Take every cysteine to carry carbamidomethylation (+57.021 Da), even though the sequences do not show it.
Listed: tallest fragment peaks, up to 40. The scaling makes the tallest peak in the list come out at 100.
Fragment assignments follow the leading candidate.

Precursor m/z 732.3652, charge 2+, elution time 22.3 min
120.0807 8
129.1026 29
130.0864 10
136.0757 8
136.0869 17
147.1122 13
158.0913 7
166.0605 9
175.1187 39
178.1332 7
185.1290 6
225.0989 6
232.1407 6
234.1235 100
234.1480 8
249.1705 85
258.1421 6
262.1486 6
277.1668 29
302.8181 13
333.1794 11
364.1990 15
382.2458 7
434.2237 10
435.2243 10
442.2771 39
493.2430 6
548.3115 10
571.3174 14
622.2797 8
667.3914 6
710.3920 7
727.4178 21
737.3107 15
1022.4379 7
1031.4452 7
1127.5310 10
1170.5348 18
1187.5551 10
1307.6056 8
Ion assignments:
m/z 249.1705: a2+
m/z 442.2771: y4+
m/z 175.1187: y1+
m/z 277.1668: b2+
m/z 727.4178: y6+
m/z 1170.5348: y10-NH3+
m/z 737.3107: b6+
m/z 364.1990: b3+
m/z 1187.5551: y10+
m/z 1307.6056: y11-NH3+
m/z 622.2797: b5+
m/z 158.0913: y1-NH3+
m/z 710.3920: y6-NH3+
m/z 1022.4379: b8+
m/z 225.0989: int. HS
m/z 232.1407: y2+
m/z 493.2430: b4+
Ranking:
1. [Delta:H(2)C(2)]-IHSEEDERPIGR - 0.90
Backbone bonds with an ion: 8 of 11
Protein: DNA-directed RNA polymerase subunit alpha (rpoA, B4F1K9)
Taxon: Proteus mirabilis
Order taken from the database: I1-H2, E7-R8, P9-I10

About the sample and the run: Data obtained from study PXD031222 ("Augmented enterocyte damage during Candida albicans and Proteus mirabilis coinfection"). The study's record names Candida albicans and Proteus mirabilis HI4320. Peptides were generated by digestion with trypsin. Data acquired on Q Exactive HF.